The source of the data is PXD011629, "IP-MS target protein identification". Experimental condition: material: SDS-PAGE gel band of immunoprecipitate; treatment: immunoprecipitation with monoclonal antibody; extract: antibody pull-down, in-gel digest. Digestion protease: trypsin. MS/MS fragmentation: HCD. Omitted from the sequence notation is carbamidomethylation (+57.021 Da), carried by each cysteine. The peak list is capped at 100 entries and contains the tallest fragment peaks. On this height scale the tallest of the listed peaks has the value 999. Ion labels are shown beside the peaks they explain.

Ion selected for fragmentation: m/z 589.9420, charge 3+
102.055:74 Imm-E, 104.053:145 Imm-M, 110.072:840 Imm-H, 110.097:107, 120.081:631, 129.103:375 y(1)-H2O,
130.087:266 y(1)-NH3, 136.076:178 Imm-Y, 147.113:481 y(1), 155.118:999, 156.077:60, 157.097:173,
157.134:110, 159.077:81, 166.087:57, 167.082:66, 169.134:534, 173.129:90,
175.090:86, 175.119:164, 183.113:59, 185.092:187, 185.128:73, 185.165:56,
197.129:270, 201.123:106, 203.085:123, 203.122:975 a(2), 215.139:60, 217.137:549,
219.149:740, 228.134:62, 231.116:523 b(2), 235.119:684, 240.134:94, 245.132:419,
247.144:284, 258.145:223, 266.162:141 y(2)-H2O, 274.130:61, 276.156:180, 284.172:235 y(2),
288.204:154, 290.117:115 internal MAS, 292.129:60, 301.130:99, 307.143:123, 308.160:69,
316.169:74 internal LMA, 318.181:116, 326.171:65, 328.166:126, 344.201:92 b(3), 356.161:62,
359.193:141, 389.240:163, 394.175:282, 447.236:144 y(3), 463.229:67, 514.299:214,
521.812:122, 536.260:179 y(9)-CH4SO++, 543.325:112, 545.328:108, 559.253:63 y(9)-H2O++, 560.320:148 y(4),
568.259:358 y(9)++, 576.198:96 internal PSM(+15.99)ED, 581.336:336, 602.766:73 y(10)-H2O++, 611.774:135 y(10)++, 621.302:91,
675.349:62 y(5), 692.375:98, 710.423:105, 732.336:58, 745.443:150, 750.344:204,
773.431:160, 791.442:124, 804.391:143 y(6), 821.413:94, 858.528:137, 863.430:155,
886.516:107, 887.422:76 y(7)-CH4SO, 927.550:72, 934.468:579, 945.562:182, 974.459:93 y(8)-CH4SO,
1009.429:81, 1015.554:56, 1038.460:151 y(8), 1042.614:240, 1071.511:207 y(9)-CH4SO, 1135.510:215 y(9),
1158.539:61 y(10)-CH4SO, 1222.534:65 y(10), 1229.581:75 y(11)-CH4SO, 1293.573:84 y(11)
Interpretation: VMLMASPSM(+15.99)EDLYHK
Reliability: 0.99
PTMs: oxidation on M9 | Chemical formula: C76H122N18O24S3 | Theoretical neutral mass: 1766.8042 Da | Precursor mass error: +0.0 ppm | Explained intensity: 36% | Protein match: Cell division cycle and apoptosis regulator protein 1 (CCAR1, Q8IX12) | Position in protein: 449-463 | Protein's organism: Homo sapiens | Measured neutral mass: 1766.804 Da | Order not shown by the fragments: V1-M2, S8-M9
Probably mixed in: FVALENISCK [z=2] - 247.14 (b(2)), 307.14 (y(2)), 318.18 (b(3)), 394.18 (y(3)), 621.30 (y(5)), 750.34 (y(6)), 863.43 (y(7)), 934.47 (y(8))